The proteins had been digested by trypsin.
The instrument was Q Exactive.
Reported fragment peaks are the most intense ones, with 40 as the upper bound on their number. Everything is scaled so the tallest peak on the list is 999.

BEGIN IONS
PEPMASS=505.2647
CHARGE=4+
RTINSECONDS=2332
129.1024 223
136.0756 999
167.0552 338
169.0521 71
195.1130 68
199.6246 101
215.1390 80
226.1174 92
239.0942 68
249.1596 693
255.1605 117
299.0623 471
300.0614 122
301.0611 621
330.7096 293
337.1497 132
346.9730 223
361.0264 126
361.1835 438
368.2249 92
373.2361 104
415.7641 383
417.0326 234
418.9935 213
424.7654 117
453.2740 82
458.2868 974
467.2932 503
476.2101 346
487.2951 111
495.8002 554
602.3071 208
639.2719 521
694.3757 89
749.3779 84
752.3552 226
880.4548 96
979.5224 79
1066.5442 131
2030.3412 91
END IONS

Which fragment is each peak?
361.1835 y3 +GER | 476.2101 y4 +N(deam) | 639.2719 y5 +Y | 752.3552 y6 +L | 880.4548 y7 +K | 979.5224 y8 +V | 1066.5442 y9 +S | 602.3071 y10++ +H | 694.3757 y12++ +LA | 249.1596 a2 | 136.0756 immonium Y

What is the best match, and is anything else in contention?
#1 YIEPQLAHSVKLYN(deam)GER (confidence 99%)

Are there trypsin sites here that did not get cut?
The enzyme failed to cut after K11, giving a count of 1.

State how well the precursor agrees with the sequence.
The calculated m/z is 505.2640, so the error is +1.4 ppm.